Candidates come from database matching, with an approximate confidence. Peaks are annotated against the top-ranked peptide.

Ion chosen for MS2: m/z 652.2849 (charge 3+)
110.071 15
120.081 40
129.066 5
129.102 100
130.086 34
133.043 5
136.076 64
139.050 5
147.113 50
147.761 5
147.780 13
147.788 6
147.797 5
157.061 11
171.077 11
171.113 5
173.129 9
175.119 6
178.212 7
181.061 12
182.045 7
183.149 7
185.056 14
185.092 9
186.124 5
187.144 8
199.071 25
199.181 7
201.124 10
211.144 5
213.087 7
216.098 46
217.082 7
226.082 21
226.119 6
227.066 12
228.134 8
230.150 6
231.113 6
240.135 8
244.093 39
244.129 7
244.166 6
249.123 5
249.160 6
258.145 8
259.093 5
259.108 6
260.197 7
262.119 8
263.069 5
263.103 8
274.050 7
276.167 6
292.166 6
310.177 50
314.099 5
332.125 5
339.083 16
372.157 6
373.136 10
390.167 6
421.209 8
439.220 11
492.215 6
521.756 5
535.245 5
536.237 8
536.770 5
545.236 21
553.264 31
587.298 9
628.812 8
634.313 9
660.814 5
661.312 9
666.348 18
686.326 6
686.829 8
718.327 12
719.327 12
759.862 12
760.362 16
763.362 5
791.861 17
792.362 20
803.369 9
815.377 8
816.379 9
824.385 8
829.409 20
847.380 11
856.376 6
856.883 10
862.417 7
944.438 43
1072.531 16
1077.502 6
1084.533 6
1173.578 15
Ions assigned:
ion	m/z
y1 +K	147.11
y2 +Y	310.18
y3 +E	439.22
y4 +N	553.26
y5 +I	666.35
y6 +Y	829.41
y7 +D	944.44
y8 +K	1072.53
y8²⁺	536.77
y9 +T	1173.58
y9²⁺	587.30
y10²⁺ +M(ox)	660.81
y11²⁺ +D	718.33
y12²⁺ +F	791.86
y13²⁺ +E	856.38
b2 +NE	244.09
b3 +E	373.14
y1-H2O	129.10
y1-NH3	130.09
y2-H2O	292.17
y3-H2O	421.21
y4-H2O	535.25
y4-NH3	536.24
y10-CH4SO²⁺	628.81
y11-CH4SO²⁺	686.33
y12-CH4SO²⁺	759.86
y13-CH4SO²⁺	824.39
y13-H2O²⁺	847.38
b2-H2O	226.08
b2-NH3	227.07
a2	216.10
int IN	228.13
int TK	230.15
int KD	244.13
int EE	259.09
int DM(ox)	263.07
int FD	263.10
int DM(ox)TK	492.22
imm(F)	120.08
imm(Y)	136.08
y11-CH4SO²⁺ 13C	686.83
y12-CH4SO²⁺ 13C	760.36
y12²⁺ 13C	792.36
y13²⁺ 13C	856.88
Call: NEEFDM(ox)TKDYINEYK
Reliability: 99%
Close rivals: n/a
Mods: oxidation on M6
Formula: C85H123N19O32S
Calculated monoisotopic mass: 1953.8302 Da
Intensity explained: 65%
Backbone bonds with an ion: 13 of 14
Neutral mass: 1953.833 Da

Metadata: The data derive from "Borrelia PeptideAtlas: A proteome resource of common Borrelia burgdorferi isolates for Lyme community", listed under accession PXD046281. Origin (species): Borreliella burgdorferi. Sample conditions: run type: fraction series; strain: B31-5A4; extract: total proteome, high pH reversed-phase fractionation; fraction: fraction 10.